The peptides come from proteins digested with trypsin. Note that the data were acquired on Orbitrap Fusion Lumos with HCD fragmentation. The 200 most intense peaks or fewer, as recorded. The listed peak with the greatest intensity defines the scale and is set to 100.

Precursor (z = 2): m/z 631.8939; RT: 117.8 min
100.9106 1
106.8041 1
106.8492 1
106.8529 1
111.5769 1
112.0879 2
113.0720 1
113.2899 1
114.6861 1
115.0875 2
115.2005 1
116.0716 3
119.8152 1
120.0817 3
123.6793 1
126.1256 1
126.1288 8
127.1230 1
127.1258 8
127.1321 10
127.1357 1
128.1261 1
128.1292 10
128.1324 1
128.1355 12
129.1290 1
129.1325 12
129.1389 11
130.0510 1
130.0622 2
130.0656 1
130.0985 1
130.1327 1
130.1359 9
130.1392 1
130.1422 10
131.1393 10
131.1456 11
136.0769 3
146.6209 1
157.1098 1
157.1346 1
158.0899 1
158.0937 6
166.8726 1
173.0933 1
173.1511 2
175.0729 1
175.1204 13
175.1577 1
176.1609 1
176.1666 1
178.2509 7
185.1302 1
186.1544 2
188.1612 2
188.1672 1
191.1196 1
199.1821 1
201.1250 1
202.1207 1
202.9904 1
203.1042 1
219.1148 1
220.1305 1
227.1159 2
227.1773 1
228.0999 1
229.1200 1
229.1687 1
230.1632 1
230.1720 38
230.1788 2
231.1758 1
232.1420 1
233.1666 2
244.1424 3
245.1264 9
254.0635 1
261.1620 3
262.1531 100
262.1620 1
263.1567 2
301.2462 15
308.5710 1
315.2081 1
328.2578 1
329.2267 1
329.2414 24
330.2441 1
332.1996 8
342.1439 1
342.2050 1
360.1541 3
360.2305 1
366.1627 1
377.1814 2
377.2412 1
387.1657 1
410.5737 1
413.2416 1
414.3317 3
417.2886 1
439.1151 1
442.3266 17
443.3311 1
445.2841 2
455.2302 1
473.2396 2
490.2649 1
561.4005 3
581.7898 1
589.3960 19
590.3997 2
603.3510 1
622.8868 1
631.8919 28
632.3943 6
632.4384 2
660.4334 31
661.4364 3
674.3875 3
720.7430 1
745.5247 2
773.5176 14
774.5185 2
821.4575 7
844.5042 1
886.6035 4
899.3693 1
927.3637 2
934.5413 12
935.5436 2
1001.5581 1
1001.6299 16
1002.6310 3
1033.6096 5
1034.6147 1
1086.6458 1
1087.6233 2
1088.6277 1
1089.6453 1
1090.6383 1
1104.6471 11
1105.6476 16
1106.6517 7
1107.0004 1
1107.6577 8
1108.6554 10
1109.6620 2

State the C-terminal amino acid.
It is arginine (R).

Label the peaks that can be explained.
175.12 [y1], 262.15 [y2], 377.18 [y3], 490.26 [y4], 603.35 [y5], 674.39 [y6], 821.46 [y7], 934.54 [y8], 329.24 [b1], 442.33 [b2], 589.40 [b3], 660.43 [b4], 773.52 [b5], 886.60 [b6], 1001.63 [b7], 157.11 [y1-18], 158.09 [y1-17], 244.14 [y2-18], 245.13 [y2-17], 360.15 [y3-17], 473.24 [y4-17], 301.25 [a1], 414.33 [a2], 561.40 [a3], 632.44 [a4], 745.52 [a5], 622.89 [p-18^2], 631.89 [p^2], 157.13 [internal-AI-28], 185.13 [internal-AI], 191.12 [internal-FA-28], 199.18 [internal-IL-28], 201.13 [internal-LD-28], 219.11 [internal-FA], 227.18 [internal-IL], 229.12 [internal-LD], 233.17 [internal-IF-28], 261.16 [internal-IF], 332.20 [internal-IFA], 342.21 [internal-ILD], 413.24 [internal-AILD], 445.28 [internal-IFAI], 112.09 [imm R-17], 120.08 [imm F], 230.17 [whole tag], 126.13 [reporter ion], 126.13 [reporter ion], 127.12 [reporter ion], 127.13 [reporter ion], 127.13 [reporter ion], 127.14 [reporter ion], 128.13 [reporter ion], 128.13 [reporter ion], 128.13 [reporter ion], 128.14 [reporter ion], 129.13 [reporter ion], 129.13 [reporter ion], 129.14 [reporter ion], 130.13 [reporter ion], 130.14 [reporter ion], 130.14 [reporter ion], 130.14 [reporter ion], 131.14 [reporter ion], 131.15 [reporter ion], 231.18 [whole tag 13C], 263.16 [y2 13C], 330.24 [b1 13C], 443.33 [b2 13C], 590.40 [b3 13C], 632.39 [p^2 13C], 661.44 [b4 13C], 774.52 [b5 13C], 935.54 [y8 13C], 1002.63 [b7 13C]

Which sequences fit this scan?
(+229.16)-VIFAILDSR
ID confidence: very high, 99%

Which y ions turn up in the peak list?
y1, y2, y3, y4, y5, y6, y7 and y8.

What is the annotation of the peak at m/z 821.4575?
It is y7 at m/z 821.4575: the last 7 residues (FAILDSR), charge 1+.

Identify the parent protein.
DNA primase (dnaG, B8FTY2), residues 210 to 218.